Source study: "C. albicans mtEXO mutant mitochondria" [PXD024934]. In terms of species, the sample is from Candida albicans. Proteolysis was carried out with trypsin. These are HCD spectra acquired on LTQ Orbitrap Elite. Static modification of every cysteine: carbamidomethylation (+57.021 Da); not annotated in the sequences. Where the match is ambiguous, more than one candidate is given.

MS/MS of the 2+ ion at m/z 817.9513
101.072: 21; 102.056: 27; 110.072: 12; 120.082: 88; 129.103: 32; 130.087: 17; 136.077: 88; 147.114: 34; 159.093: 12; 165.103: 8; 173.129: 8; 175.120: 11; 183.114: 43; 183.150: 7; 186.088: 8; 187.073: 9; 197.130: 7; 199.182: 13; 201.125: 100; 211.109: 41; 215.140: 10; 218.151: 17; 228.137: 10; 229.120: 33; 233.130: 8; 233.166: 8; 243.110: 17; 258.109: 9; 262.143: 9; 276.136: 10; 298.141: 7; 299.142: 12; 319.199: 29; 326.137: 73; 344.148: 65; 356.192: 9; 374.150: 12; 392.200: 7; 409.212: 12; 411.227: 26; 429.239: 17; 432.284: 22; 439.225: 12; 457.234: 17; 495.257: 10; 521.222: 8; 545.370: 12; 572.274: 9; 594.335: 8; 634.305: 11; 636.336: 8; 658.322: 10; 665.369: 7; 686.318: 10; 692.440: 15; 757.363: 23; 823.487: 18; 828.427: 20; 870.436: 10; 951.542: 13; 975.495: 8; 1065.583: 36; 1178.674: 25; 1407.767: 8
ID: EVDIINQMFLLTAK 99%
Monoisotopic mass: 1633.8749 Da
Precursor error: +8.0 ppm
Bond coverage: 12 of 13
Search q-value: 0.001
Protein: Obg-like ATPase 1 (YBN5, A0A1D8PDE8)
Location: 212-225
Taxon: Candida albicans
Order taken from the database: E1-V2
Interpreted peaks: 101.07 = imm. Q; 102.06 = a1; 120.08 = imm. F; 129.10 = y1-H2O; 130.09 = y1-NH3; 147.11 = y1; 197.13 = internal LT-H2O; 201.13 = a2; 211.11 = b2-H2O; 215.14 = internal LT; 218.15 = y2; 228.14 = internal IN; 229.12 = b2; 243.11 = internal NQ; 319.20 = y3; 326.14 = b3-H2O; 344.15 = b3; 374.15 = internal NQM; 392.20 = internal MFL; 429.24 = a4; 432.28 = y4; 439.23 = b4-H2O; 457.23 = b4; 521.22 = internal NQMF; 545.37 = y5; 692.44 = y6; 823.49 = y7; 951.54 = y8; 1065.58 = y9; 1178.67 = y10